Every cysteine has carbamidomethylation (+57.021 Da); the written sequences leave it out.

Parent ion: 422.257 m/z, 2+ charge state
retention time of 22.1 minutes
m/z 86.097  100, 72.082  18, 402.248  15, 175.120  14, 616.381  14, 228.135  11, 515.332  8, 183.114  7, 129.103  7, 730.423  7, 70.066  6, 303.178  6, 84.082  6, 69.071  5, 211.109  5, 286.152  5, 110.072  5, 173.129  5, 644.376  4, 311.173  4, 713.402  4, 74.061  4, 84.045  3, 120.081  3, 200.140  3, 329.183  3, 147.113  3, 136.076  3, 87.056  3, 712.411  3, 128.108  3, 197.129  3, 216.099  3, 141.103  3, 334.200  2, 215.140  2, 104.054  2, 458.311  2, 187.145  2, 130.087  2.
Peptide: INTLVQR
P(correct): 99%
Alternative assignments: none in contention
PTMs: none
Formula: C36H66N12O11
Calculated monoisotopic mass: 842.4974 Da
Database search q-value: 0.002
Organism: Kuenenia stuttgartiensis
Labelled peaks: 72.082 [imm. V], 74.061 [imm. T], 84.045 [imm. Q-NH3], 86.097 [imm. L/I], 87.056 [imm. N], 175.120 [y1], 187.145 [internal TL-CO], 197.129 [internal TL-H2O], 200.140 [a2], 211.109 [b2-NH3], 215.140 [internal TL], 216.099 [internal NT], 228.135 [b2], 286.152 [y2-NH3], 303.178 [y2], 311.173 [b3-H2O], 329.183 [b3], 402.248 [y3], 515.332 [y4], 616.381 [y5], 712.411 [y6-H2O], 713.402 [y6-NH3], 730.423 [y6]

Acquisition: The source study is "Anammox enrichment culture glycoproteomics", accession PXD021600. Species listed for the study: Candidatus Kuenenia stuttgartensis and Candidatus Brocadia sapporoensis. The sample: material: enrichment culture biomass. Cleaved with trypsin. How were the spectra acquired? On Q Exactive, using HCD.